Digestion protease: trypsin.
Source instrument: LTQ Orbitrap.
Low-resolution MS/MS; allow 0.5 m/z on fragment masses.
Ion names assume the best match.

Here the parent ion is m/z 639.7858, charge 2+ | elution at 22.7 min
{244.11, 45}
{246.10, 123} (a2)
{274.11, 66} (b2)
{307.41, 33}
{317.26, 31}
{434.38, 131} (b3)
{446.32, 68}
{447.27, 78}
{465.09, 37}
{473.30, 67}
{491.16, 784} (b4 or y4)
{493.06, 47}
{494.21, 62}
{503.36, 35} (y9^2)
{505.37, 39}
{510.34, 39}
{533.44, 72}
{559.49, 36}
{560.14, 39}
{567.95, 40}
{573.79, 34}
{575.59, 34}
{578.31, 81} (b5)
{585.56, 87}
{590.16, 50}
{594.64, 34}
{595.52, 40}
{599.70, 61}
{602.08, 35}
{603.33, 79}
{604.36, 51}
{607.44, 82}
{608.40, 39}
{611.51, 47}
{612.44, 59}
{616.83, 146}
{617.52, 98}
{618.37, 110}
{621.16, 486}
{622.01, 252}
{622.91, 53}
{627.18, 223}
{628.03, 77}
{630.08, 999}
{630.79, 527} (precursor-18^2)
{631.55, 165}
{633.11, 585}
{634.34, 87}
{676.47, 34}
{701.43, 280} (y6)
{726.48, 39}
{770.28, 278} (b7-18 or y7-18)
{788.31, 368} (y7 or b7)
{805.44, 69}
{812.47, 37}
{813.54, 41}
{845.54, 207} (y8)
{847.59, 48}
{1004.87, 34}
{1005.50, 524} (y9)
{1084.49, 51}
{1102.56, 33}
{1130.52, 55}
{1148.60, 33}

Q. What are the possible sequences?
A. C[+57.0215]LC[+57.0215]GSPLPSC[+57.0215]K - very high

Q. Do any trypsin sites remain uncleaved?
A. It has none.

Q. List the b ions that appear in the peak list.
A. b2, b3 and b5.

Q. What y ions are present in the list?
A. y6, y8 and y9.